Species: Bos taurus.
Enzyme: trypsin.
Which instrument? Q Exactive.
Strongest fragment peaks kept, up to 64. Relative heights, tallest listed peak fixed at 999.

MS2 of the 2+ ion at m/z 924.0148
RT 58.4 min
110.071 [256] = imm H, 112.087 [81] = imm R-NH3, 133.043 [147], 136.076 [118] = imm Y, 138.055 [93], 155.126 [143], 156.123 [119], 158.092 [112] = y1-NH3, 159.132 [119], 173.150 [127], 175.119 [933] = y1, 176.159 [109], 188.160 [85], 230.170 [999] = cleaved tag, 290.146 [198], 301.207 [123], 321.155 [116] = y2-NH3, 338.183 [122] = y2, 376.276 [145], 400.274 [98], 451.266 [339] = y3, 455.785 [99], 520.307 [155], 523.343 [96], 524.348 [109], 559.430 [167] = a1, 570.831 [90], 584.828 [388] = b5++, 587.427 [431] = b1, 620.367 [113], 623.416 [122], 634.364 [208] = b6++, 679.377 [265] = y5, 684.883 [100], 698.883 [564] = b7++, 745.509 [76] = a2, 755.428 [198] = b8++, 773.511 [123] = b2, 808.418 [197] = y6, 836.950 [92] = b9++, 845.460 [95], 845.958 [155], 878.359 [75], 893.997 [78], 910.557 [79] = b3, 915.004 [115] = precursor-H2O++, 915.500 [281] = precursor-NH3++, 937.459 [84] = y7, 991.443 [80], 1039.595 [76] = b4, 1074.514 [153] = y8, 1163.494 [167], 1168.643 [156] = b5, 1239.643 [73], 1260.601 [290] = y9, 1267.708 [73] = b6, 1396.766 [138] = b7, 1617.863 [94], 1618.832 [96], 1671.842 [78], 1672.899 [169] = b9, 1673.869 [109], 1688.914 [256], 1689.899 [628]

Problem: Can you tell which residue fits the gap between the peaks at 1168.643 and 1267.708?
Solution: The peaks are 99.065 apart, matching valine (V) with residue mass 99.068.

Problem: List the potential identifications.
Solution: [+229.1629]-K[+229.1629]WHEEVEIYR
Conf.: 0.99

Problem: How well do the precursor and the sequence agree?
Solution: Calculation gives m/z 924.0144, hence an error of +0.4 ppm.

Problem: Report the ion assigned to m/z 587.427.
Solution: The peak at m/z 587.427 is assigned to b1, which represents the first residue (K), charge 1+.

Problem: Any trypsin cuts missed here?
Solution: Missed sites: 1, after K1.

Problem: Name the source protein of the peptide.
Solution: Apolipoprotein A-I (APOA1, P15497), residues 130 to 139.